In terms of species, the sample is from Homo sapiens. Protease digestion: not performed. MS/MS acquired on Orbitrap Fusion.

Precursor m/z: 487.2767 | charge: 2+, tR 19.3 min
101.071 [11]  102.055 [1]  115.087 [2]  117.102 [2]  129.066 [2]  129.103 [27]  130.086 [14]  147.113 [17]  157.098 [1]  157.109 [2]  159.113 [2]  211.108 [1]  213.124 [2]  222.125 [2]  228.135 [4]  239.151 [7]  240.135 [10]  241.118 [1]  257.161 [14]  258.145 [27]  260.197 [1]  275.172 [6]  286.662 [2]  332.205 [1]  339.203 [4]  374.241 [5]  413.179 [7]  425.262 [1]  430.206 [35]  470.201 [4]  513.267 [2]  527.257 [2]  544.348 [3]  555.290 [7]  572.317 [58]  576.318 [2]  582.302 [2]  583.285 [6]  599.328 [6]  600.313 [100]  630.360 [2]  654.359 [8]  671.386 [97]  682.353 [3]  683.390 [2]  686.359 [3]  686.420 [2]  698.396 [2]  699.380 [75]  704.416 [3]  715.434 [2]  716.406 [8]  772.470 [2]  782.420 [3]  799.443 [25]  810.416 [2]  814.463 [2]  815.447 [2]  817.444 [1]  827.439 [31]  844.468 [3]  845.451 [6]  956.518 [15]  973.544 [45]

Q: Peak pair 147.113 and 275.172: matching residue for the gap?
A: Measured gap 128.059 versus residue mass 128.059: a match to glutamine (Q).

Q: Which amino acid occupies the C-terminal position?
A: K (lysine).

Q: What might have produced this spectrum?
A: RTGDGIVQK
Reliability: very high, 99%

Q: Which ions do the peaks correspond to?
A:
m/z 147.113: y1
m/z 275.172: y2
m/z 374.241: y3
m/z 544.348: y5
m/z 817.444: y8
m/z 430.206: b4
m/z 600.313: b6
m/z 699.380: b7
m/z 827.439: b8
m/z 129.103: y1-H2O
m/z 130.086: y1-NH3
m/z 257.161: y2-H2O
m/z 258.145: y2-NH3
m/z 413.179: b4-NH3
m/z 470.201: b5-NH3
m/z 582.302: b6-H2O
m/z 583.285: b6-NH3
m/z 682.353: b7-NH3
m/z 810.416: b8-NH3
m/z 572.317: a6
m/z 671.386: a7
m/z 799.443: a8
m/z 973.544: parent
m/z 228.135: internal-VQ
m/z 101.071: Q immonium

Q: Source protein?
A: Utrophin (UTRN, P46939), residues 2037 to 2045.

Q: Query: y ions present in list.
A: y1, y2, y3, y5 and y8.

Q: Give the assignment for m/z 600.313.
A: The peak at m/z 600.313 is assigned to b6, which represents the first 6 residues (RTGDGI), charge 1+.